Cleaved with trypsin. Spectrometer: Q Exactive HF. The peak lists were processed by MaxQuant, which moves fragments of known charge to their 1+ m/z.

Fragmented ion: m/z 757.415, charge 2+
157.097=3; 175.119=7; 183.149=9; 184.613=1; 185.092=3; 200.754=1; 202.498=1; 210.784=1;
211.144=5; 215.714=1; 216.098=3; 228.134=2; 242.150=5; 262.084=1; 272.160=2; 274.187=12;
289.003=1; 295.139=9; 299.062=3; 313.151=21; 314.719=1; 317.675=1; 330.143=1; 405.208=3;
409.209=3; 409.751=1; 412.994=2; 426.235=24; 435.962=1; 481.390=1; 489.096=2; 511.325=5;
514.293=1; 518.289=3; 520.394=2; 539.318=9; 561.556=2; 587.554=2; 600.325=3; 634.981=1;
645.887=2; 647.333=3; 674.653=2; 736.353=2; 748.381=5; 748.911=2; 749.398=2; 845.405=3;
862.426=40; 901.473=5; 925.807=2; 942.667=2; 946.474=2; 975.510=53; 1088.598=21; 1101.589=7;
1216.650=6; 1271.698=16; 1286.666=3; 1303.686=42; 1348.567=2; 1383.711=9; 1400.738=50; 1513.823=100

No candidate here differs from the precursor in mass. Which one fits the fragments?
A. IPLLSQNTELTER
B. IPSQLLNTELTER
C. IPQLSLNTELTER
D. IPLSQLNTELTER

B, sequence IPSQLLNTELTER. A count of matched b and y ions gives 9 for A, 14 for B, 11 for C and 11 for D.

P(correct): 0.99
Peak annotations: 157.097 = int(PS-CO); 175.119 = y(1); 183.149 = a(2); 185.092 = int(PS); 211.144 = b(2); 216.098 = int(SQ); 228.134 = int(LN); 242.150 = int(QL); 295.139 = int(PSQ-H2O); 313.151 = int(PSQ); 405.208 = y(3); 409.209 = b(4)-NH3; 426.235 = b(4); 511.325 = a(5); 518.289 = y(4); 539.318 = b(5); 647.333 = y(5); 748.381 = y(6); 845.405 = y(7)-NH3; 862.426 = y(7); 975.510 = y(8); 1088.598 = y(9); 1216.650 = y(10); 1286.666 = y(11)-NH3; 1303.686 = y(11); 1383.711 = y(12)-NH3; 1400.738 = y(12); 1513.823 = p